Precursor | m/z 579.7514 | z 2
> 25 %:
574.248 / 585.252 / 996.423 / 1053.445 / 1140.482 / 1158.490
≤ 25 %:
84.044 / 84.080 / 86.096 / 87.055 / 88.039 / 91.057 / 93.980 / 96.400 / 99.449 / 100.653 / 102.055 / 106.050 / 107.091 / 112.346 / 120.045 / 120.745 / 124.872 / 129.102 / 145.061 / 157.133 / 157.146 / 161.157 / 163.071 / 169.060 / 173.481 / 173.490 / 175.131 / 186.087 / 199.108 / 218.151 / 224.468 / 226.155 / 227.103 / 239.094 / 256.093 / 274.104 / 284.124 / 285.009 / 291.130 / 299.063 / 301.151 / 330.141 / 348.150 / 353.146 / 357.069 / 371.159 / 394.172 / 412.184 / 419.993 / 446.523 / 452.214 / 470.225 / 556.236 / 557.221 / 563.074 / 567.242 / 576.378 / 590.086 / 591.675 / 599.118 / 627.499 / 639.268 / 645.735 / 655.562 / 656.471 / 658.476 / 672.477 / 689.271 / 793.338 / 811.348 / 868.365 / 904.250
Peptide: PEGSVDPEGQGS
Probability: 99%
Lower-ranked matches: none
Molecular formula: C46H71N13O22
Intensity explained: 64%
Protein: Histone-binding protein RBBP4 (RBBP4, Q09028)
Observed mass: 1157.488 Da
Annotation: precursor 1158.490, b6 585.252, y6 574.248, b11 1053.445, b10 996.423, b8 811.348, b2 227.103, a2 199.108, y7 689.271, b5 470.225, y2 163.071, b3 284.124, int GQ 186.087, b6-H2O 567.242, y2-H2O 145.061, y1 106.050, int PEGQ 412.184, b5-H2O 452.214, b9 868.365, b8-H2O 793.338, y4 348.150, b4-H2O 353.146, y4-H2O 330.141, E-H2O immonium 84.044, y6-NH3 557.221, y3-NH3 274.104, y6-H2O 556.236, y3 291.130, b4 371.159, E immonium 102.055, y1-H2O 88.039

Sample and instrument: Material from Homo sapiens was analysed. Sample details: run type: fraction series; strain: SK-N-MC expressing HLA-A*02:01; material: cells; health: Ewing sarcoma; treatment: untreated; extract: HLA class I peptides (bb7.2 immunoprecipitation); fraction: 6. Digestion protocol: none (no protease). Tandem mass spectra were obtained on Orbitrap Fusion.